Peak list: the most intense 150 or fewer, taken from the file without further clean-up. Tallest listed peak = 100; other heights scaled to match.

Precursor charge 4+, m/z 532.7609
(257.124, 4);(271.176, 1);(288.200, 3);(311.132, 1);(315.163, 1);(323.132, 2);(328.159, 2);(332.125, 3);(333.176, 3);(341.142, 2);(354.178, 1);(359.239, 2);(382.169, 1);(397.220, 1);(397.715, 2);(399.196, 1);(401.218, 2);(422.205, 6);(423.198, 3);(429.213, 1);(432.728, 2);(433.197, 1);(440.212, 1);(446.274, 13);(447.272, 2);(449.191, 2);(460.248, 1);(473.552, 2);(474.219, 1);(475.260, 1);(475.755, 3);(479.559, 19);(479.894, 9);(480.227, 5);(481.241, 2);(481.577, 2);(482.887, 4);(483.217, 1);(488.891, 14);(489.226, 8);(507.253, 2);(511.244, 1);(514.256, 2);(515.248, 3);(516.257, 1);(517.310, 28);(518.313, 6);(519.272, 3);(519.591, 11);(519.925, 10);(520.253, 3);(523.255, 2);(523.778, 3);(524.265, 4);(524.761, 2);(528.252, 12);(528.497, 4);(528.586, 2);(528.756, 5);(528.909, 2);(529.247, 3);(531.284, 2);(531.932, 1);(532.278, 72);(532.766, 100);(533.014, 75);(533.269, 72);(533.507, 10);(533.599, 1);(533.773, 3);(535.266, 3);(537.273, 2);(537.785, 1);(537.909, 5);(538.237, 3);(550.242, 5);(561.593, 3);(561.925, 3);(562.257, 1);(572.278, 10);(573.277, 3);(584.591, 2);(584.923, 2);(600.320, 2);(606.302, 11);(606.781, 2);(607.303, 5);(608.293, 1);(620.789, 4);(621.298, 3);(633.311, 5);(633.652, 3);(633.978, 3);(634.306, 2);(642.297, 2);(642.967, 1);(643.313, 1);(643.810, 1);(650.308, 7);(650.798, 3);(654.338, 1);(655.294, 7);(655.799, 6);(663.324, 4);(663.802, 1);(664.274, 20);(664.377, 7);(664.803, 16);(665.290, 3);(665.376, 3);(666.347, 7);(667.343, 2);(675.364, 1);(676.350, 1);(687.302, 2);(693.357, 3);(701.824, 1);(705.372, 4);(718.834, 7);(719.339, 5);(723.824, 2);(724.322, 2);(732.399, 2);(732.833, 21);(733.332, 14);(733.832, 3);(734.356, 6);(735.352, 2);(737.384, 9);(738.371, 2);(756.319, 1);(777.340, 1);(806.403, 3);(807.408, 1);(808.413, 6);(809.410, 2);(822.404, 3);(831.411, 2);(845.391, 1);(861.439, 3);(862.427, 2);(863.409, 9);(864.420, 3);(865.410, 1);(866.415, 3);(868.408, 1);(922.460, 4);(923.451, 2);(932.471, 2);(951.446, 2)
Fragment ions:
ion	m/z
y2 +IR	288.200
y3 +A	359.239
y4 +S	446.274
y5 +A	517.310
y6 +F	664.377
y7²⁺ +H	401.218
y11²⁺	537.273
y13²⁺ +PD	643.313
y13³⁺	429.213
y14³⁺ +R	481.241
y15³⁺ +D	519.591
b5	572.278
b6 +D	687.302
b7²⁺ +R	422.205
b9²⁺ +PD	528.252
b12²⁺ +GGA	620.789
b14²⁺ +SH	732.833
b14³⁺	488.891
b15³⁺ +F	537.909
b16³⁺ +A	561.593
y2-NH3	271.176
b8-H2O	922.460
b8-NH3	923.451
b13-H2O²⁺	655.294
b14-H2O²⁺	723.824
b14-NH3²⁺	724.322
prec-NH3⁴⁺	528.497
y14³⁺+i	481.577
b14³⁺+i	489.226
y5+i	518.313
y15³⁺+i	519.925
b9²⁺+i	528.756
b16³⁺+i	561.925
b16³⁺+2i	562.257
b5+i	573.277
y13²⁺+i	643.810
b13-H2O²⁺+i	655.799
y6+i	665.376
b14²⁺+i	733.332
b14²⁺+2i	733.832
Proposed peptide: SVNRDDRPDGGASHFASAIR
Est. probability: 99%
Calculated mass: 2127.0206 Da
Precursor error: -2.9 ppm
Matched intensity: 26%
Cleavages seen: 11 of 19
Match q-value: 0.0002
Protein: Lipoyl synthase (lipA, Q1D4N0)
Cleavage: one end was not made by the enzyme

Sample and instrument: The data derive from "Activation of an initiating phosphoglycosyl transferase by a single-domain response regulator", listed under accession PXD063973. The sample under study is from Myxococcus xanthus DK 1622. The proteins were cleaved with trypsin. The mass spectrometer used was Orbitrap Exploris 480, with HCD as the fragmentation method.